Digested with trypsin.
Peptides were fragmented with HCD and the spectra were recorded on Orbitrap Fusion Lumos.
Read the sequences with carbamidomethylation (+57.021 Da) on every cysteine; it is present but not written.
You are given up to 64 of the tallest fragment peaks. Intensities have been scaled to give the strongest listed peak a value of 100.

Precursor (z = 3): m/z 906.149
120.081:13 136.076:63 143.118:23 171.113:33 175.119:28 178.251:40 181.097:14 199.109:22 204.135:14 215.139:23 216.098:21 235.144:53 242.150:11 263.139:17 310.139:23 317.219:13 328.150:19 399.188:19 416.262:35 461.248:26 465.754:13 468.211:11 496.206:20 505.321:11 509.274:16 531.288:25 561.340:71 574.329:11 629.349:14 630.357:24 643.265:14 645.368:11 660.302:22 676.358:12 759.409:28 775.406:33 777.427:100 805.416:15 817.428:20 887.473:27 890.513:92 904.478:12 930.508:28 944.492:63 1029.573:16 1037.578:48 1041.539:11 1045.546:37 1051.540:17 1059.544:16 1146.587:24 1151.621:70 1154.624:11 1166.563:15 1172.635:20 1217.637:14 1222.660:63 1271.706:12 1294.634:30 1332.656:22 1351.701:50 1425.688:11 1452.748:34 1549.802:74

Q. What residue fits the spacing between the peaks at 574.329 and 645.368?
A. The spacing of 71.039 matches alanine (A), whose residue mass is 71.037.

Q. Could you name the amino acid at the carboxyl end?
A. R, arginine.

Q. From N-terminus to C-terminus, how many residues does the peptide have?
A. Residue count: 26.

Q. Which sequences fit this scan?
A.
- ELPGSPHEVLLVLDATTGQNALSQAR 98%

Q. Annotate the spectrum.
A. 175.119 y1; 215.139 a2; 461.248 y4; 574.329 y5; 645.368 y6; 759.409 y7; 887.473 y8; 944.492 y9; 1041.539 b10-H2O; 1045.546 y10; 1059.544 b10; 1146.587 y11; 1151.621 y22-H2O^2; 1154.624 b11-H2O; 1172.635 b11; 1217.637 y12; 1271.706 b12; 1332.656 y13
Likely co-fragmented peptide: YVPTEANFIFVDIQR (2+, m/z 906.47): 263.139 b2; 416.262 y3; 531.288 y4; 630.357 y5; 777.427 y6; 890.513 y7; 1037.578 y8; 1222.660 y10; 1351.701 y11; 1452.748 y12; 1549.802 y13